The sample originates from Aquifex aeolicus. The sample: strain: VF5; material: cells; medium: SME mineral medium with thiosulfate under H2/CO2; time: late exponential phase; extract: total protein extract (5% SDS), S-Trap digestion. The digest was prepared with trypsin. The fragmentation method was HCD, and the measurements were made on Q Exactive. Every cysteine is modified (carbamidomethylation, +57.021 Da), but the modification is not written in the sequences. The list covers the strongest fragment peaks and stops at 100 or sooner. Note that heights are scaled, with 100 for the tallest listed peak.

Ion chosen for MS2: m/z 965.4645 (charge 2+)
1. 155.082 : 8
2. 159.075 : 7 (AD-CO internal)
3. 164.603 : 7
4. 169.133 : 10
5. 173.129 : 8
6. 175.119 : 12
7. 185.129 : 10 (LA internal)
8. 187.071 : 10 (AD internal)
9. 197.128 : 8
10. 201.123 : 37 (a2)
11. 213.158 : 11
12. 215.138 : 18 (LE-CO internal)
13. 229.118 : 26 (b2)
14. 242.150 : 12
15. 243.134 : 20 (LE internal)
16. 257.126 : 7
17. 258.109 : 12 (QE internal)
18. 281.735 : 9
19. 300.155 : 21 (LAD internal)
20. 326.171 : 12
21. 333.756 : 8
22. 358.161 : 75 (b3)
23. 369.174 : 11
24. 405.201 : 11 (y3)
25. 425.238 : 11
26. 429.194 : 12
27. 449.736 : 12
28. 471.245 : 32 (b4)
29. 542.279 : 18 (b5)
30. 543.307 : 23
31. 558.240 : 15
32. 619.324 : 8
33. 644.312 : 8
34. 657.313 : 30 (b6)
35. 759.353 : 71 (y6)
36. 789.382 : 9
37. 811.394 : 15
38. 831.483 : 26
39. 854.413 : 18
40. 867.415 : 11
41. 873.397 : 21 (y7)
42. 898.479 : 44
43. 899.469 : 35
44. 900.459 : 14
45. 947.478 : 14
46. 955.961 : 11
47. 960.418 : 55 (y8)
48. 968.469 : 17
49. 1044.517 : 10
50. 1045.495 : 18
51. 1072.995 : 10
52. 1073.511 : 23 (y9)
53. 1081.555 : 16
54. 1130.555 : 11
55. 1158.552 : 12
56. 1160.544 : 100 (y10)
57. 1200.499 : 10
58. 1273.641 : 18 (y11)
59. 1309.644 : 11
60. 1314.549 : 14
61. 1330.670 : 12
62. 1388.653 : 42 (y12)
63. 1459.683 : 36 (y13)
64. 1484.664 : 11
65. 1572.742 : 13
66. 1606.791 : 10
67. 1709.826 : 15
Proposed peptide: DLELADISLSNPQEEEK
Certainty: near certain
Chemical formula: C81H132N20O34; Calculated mass: 1928.9215 Da; Mass error: -3.6 ppm; Matched intensity: 54%; Backbone bonds with an ion: 11 of 16; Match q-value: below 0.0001; Protein: Reverse gyrase 2 (rgy2, O67226); Residues: 845-861; Residues the ladder does not order: D1-L2, P12-E14, E15-K17